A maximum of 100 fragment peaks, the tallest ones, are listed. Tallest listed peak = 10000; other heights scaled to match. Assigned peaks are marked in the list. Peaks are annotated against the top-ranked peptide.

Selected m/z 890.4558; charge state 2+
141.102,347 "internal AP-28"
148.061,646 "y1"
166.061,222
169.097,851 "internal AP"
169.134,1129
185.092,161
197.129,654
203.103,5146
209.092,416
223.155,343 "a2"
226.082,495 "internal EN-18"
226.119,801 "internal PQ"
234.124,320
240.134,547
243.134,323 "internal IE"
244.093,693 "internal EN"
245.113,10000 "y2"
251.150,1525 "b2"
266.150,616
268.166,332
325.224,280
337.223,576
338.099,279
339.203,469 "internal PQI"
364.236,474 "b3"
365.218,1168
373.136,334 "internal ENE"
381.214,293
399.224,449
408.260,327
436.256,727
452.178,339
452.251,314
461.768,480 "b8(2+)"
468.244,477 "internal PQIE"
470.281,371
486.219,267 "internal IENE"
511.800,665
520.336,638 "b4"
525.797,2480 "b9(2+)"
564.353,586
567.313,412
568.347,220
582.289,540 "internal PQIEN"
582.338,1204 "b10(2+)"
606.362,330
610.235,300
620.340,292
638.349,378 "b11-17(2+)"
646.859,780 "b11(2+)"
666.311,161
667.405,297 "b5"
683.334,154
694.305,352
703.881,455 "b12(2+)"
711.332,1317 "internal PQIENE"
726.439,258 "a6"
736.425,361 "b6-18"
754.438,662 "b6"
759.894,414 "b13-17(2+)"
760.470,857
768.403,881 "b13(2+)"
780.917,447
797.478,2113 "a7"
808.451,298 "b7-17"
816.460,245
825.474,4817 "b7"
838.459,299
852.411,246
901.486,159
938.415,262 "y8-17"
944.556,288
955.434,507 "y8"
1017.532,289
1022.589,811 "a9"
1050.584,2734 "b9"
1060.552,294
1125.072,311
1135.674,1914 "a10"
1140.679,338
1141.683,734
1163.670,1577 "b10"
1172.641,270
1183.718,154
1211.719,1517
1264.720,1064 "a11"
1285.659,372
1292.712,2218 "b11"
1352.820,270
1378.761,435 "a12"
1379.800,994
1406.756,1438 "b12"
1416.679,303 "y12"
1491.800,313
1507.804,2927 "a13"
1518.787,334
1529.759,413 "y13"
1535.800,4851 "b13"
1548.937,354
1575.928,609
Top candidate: LHLRFSAPQIENEPE
Est. probability: 0.99
Modified residues: none | Elemental formula: C79H122N22O25 | Monoisotopic mass: 1778.8951 Da | Mass error: +1.1 ppm | Intensity explained: 68% | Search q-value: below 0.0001 | Precursor neutral mass: 1778.897 Da | Residues whose order the peaks leave open: L1-H2

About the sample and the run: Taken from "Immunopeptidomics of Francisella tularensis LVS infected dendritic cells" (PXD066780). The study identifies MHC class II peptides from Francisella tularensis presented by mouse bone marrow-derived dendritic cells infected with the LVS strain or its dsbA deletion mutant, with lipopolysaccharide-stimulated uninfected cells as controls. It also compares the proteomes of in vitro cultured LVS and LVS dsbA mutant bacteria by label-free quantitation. MHC-II (I-Ab) complexes were immunoprecipitated with Y-3P antibody, acid-eluted and cleaned by SCX and C18 solid-phase extraction. Bacterial pellets were lysed in SDC and digested with Lys-C/trypsin. Nano-LC C18 reversed phase with positive-mode HCD DDA on a Q Exactive. These are peptides measured without any protease digest. Data were collected on Q Exactive.